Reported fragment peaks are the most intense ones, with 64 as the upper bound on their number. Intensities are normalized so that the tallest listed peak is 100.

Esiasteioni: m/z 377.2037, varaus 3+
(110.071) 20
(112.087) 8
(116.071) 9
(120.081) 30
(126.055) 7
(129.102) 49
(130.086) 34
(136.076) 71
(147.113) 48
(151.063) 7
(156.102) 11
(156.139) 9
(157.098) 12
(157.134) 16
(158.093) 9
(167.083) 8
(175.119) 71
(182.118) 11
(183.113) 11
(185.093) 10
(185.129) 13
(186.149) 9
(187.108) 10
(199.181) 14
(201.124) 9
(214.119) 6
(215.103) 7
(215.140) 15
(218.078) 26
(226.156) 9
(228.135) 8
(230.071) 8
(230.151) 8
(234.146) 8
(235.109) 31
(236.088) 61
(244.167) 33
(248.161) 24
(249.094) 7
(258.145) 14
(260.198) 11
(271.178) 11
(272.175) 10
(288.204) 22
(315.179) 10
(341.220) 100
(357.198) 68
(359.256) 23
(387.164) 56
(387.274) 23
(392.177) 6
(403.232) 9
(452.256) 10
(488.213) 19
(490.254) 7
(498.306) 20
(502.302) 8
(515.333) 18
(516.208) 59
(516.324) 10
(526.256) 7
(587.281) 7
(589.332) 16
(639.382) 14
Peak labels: 112.087 (imm. R-NH3), 158.093 (y1-NH3), 175.119 (y1), 271.178 (y2-NH3), 288.204 (y2), 341.220 (internal-QVI), 387.164 (b3), 387.274 (y3), 488.213 (a4), 498.306 (y4-NH3), 515.333 (y4), 516.208 (b4)
Proposed peptide: RDDEVQVIR, probability 0.99
Modifications: none
Chemical formula: C46H80N16O17
Calculated mass: 1128.5887 Da
Share of listed intensity explained: 32%
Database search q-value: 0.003
Protein: GEO07453p1 (RpL26, Q9VVU2)
Protein positions: 51-59
Organism: Drosophila melanogaster
Order not fixed by the main ion series: R1-D3

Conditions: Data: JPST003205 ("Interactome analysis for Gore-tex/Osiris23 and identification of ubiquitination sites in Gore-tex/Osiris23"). The sample under study is from Drosophila melanogaster. S2 cells transfected with HA- or Flag-tagged Gox; RIPA lysis; immunoprecipitation with antibody magnetic beads; digestion; nanoLC C18 with LTQ-Orbitrap Velos Pro (CID, experiment 1) or Orbitrap Eclipse with Aurora column (HCD, experiments 2-3), data-dependent. Experimental condition: strain: Schneider 2 (S2) cells; material: cultured cells; medium: Sf-900II serum-free medium. The peptides come from proteins digested with trypsin.